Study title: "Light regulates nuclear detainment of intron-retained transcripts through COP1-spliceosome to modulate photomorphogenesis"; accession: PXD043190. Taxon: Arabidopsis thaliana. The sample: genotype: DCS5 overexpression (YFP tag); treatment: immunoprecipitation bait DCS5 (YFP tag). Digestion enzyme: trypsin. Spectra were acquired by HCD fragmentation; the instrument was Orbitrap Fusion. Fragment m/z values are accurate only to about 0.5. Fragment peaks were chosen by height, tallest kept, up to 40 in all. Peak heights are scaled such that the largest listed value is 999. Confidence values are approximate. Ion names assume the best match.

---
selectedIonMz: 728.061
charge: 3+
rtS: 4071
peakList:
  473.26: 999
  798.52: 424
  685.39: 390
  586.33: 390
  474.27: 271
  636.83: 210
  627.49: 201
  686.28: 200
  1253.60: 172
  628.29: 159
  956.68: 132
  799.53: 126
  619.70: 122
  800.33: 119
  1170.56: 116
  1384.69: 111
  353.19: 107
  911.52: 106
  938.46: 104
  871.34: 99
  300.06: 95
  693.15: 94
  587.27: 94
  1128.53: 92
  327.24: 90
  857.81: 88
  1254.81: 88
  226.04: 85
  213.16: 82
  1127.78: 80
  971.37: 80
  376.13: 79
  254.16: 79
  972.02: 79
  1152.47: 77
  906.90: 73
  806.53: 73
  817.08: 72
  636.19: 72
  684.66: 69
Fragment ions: {"376.13": "y3 +NDK", "473.26": "y4 +P", "586.33": "y5 +I", "685.39": "y6 +V", "798.52": "y7 +I", "911.52": "y8 +L", "806.53": "y14^2", "906.90": "y16^2 +SL", "300.06": "b3 +EGL", "1170.56": "b11", "636.19": "b12^2 +T", "1384.69": "b13 +L", "693.15": "b13^2", "353.19": "b4-H2O", "938.46": "b9-H2O", "1152.47": "b11-H2O", "1253.60": "b12-H2O", "627.49": "b12-H2O^2", "474.27": "y4 iso1", "587.27": "y5 iso1", "686.28": "y6 iso1", "799.53": "y7 iso1"}
Best hit: EGLASLRDNVDTLIVIPNDK - high
Chemical formula: C94H160N26O33; Monoisotopic mass: 2181.1641 Da; Observed mass: 2181.161 Da; Termini: one end was not made by the enzyme